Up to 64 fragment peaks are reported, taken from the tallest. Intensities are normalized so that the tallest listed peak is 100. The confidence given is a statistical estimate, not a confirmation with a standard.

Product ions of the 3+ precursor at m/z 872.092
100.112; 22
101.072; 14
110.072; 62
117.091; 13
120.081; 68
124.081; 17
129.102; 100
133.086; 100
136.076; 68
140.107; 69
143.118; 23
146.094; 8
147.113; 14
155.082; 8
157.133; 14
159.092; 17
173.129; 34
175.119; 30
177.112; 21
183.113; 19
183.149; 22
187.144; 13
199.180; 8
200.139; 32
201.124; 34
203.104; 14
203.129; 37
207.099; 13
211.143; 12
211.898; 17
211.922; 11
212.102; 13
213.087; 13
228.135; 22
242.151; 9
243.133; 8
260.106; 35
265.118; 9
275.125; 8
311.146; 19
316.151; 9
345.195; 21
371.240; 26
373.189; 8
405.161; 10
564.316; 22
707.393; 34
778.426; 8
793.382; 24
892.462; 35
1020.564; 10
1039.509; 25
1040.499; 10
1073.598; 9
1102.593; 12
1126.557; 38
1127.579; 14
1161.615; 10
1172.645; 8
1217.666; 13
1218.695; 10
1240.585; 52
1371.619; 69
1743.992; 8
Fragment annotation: 175.119 is y1 +R, 564.316 is y4 +IFE, 793.382 is y6 +ND, 892.462 is y7 +V, 1039.509 is y8 +F, 1126.557 is y9 +S, 1240.585 is y10 +N, 213.087 is b2 +PD, 101.072 is Imm-Q, 120.081 is Imm-F
Peptide: PDTGISQKSM(+15.99)SILNSFVNDIFER
Chance of being right: 90%
PTMs: oxidation on M10; Matched intensity: 21%; Cleavages seen: 8 of 22; Order not shown by the fragments: P1-D2, T3-L13, N18-D19, I20-E22

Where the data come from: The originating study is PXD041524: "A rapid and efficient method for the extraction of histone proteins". The sample under study is from Saccharomyces cerevisiae. Enzyme used for proteolysis: trypsin. Spectra were acquired on Q Exactive HF.